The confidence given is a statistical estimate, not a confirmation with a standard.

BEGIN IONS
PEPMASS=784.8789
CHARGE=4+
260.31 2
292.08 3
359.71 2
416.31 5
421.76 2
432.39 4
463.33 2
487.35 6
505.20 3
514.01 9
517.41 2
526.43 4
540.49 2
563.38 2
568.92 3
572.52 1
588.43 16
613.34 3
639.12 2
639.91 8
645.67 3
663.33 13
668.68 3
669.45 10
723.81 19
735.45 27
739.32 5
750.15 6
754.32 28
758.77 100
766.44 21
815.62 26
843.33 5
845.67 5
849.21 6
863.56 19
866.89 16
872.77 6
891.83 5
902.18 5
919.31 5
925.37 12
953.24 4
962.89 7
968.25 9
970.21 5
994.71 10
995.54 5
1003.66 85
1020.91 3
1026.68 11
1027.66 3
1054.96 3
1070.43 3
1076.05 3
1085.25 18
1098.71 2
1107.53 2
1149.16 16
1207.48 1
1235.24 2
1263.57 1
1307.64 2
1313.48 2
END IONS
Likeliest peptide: [+57.0215]-GKENAFFDPNTEMGLTETAYQFTAGVLK (confidence 30%)
Assignments: y4 at 416.31, y5 at 487.35, y6 at 588.43, y7 at 735.45, y8 at 863.56, y8^2+ at 432.39, y9 at 1026.68, y9^2+ at 514.01, b11^2+ at 639.91, b17^2+ at 970.21, y9 iso1 at 1027.66

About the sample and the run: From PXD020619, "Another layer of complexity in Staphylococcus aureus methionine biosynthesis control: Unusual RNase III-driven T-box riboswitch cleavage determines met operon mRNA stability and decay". In terms of species, the sample is from Staphylococcus aureus subsp. aureus str. Newman. Conditions of this sample: strain: Newman; material: cells; medium: chemically defined medium without methionine; treatment: methionine addition after methionine deprivation; dose: 10 mM methionine. Peptides were generated by digestion with trypsin. Fragment masses are of low resolution, good to about 0.5 m/z.